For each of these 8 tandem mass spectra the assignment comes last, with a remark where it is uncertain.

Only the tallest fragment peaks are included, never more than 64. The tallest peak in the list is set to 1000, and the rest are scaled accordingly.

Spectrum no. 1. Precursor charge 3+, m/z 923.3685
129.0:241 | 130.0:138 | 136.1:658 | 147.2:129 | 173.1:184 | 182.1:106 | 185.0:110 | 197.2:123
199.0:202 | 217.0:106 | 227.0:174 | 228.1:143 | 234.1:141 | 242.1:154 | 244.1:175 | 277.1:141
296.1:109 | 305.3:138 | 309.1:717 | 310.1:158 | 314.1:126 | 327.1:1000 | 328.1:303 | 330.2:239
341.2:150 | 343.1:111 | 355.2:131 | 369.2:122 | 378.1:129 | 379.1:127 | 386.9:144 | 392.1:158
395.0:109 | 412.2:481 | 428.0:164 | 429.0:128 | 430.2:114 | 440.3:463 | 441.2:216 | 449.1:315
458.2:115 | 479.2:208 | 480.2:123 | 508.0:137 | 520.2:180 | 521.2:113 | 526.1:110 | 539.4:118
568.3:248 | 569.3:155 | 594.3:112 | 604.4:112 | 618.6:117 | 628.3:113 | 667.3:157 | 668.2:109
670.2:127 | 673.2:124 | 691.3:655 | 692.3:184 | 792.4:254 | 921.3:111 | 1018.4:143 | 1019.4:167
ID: (-nh3)-QSQIQVFEDGADTT(ph)S(ph)PETPDSSASK, 50% / (-nh3)-QSQIQVFEDGADT(ph)TS(ph)PETPDSSASK, 40% / (-nh3)-QSQIQVFEDGADT(ph)T(ph)SPETPDSSASK, 10%
Organism: Mus musculus
Observed mass: 2767.084 Da
Ion assignments (top candidate): {"147.2": "y1", "234.1": "y2", "392.1": "y4", "479.2": "y5", "594.3": "y6", "691.3": "y7", "792.4": "y8", "921.3": "y9", "1018.4": "y10", "199.0": "b2", "327.1": "b3", "440.3": "b4", "568.3": "b5", "667.3": "b6", "309.1": "b3-H2O", "412.2": "a4", "692.3": "y7 isotope"}

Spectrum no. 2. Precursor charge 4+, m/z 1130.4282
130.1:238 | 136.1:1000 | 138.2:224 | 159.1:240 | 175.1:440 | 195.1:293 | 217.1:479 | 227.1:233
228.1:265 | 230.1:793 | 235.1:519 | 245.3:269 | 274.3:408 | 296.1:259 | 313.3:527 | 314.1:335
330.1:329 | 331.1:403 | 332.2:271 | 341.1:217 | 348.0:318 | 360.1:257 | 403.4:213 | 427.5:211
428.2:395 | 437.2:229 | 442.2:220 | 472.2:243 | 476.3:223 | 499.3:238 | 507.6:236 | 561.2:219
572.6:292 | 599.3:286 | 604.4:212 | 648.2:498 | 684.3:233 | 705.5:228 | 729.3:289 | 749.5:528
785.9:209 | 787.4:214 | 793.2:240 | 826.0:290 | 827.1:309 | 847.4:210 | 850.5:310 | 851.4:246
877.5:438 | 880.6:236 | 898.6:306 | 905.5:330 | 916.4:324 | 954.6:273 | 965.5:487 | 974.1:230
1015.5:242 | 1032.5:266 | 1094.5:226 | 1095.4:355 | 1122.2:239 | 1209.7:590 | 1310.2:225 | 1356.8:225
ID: unknown
Observed mass: 4517.684 Da

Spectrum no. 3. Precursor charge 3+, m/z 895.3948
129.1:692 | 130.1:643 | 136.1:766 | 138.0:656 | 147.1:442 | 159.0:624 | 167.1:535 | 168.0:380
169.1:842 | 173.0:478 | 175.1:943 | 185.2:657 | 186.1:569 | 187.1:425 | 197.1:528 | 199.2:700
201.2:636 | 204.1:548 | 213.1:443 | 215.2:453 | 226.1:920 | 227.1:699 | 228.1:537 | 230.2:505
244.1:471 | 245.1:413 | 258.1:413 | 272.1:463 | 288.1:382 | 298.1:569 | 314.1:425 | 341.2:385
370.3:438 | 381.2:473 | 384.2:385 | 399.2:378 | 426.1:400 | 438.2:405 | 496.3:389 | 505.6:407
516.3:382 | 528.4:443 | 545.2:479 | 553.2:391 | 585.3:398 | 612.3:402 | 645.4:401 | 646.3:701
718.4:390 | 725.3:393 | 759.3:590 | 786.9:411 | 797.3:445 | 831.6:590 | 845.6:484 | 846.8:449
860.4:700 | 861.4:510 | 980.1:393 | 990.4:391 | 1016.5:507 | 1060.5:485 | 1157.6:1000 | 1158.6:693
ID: no reliable match
Observed mass: 2683.163 Da

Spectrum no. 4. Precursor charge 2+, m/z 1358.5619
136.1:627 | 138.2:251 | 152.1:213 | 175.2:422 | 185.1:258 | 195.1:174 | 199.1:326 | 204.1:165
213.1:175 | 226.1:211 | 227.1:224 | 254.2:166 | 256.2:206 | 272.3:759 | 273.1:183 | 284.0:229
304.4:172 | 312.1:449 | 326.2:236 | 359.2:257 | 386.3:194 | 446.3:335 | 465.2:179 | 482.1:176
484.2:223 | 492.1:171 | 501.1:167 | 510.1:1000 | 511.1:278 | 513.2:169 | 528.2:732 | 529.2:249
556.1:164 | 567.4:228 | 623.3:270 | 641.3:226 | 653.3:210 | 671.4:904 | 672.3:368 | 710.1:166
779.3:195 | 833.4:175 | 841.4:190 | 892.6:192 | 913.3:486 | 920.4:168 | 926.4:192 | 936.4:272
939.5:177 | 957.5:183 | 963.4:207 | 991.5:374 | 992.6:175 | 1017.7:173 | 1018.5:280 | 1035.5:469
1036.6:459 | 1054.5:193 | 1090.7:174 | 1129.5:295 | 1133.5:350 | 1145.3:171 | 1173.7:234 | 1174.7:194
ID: no peptide assigned
Observed mass: 2715.109 Da

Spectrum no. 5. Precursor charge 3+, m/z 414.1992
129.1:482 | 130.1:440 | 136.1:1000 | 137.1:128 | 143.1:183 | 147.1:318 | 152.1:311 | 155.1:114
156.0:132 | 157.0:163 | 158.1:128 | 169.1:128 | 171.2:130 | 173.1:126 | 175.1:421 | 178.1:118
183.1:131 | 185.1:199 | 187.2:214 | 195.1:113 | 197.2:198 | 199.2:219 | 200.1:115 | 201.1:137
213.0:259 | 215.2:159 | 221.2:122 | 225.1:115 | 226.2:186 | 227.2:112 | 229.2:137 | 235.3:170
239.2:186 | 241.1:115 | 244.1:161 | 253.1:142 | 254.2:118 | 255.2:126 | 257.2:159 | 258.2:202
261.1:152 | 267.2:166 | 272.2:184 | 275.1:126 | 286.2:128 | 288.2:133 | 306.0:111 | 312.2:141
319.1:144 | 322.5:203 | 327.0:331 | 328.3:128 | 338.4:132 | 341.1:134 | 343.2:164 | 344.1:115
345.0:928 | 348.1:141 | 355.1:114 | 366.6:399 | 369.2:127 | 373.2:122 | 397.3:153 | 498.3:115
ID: unknown
Observed mass: 1239.576 Da

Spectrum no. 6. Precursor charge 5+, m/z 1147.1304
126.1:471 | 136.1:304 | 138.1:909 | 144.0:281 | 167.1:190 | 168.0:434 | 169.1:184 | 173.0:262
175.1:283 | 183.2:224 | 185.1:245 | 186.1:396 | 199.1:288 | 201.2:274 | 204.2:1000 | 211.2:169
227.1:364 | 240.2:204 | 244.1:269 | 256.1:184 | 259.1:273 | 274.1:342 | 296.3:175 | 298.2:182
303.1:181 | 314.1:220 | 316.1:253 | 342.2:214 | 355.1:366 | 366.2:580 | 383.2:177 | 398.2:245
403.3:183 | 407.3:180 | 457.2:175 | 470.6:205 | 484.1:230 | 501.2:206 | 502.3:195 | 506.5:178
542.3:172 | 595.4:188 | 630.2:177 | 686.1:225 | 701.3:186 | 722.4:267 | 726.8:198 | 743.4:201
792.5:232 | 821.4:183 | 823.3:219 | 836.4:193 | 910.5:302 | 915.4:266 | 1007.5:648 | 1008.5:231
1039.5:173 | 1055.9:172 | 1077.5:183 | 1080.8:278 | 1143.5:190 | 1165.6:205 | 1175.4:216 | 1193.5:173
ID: unknown
Observed mass: 5730.616 Da

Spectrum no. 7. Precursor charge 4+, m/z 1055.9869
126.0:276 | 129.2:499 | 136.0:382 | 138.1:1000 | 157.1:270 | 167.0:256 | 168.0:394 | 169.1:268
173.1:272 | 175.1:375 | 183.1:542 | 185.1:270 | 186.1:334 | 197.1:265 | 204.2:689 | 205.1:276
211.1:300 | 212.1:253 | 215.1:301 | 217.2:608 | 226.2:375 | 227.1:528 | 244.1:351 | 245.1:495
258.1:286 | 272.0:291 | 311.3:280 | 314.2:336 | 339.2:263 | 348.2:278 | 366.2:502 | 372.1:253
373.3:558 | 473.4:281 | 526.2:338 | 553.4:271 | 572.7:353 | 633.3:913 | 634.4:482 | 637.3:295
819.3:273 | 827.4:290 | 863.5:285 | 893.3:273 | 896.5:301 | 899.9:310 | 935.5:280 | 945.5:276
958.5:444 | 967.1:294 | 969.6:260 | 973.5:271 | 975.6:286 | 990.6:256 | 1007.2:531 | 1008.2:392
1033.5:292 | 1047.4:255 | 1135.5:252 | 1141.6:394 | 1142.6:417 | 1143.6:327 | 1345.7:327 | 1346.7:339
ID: no reliable match
Observed mass: 4219.918 Da

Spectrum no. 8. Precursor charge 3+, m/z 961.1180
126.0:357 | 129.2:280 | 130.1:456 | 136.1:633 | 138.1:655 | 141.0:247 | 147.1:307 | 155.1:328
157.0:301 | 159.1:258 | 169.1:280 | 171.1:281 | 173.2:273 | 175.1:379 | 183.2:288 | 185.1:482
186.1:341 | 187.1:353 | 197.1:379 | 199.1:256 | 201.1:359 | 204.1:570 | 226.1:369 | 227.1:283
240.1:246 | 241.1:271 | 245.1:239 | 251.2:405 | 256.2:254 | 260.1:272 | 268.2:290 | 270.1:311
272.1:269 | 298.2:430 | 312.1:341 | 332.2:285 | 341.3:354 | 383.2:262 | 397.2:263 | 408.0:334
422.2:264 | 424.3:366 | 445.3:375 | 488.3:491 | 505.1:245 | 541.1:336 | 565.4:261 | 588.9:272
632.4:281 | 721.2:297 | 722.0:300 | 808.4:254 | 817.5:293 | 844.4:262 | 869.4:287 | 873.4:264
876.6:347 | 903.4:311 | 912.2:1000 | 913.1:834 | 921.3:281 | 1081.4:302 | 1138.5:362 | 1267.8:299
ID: not identified
Observed mass: 2880.332 Da

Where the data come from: Sample from Mus musculus. Mass spectrometer: Orbitrap Fusion Lumos. Fragment m/z values are accurate only to about 0.5.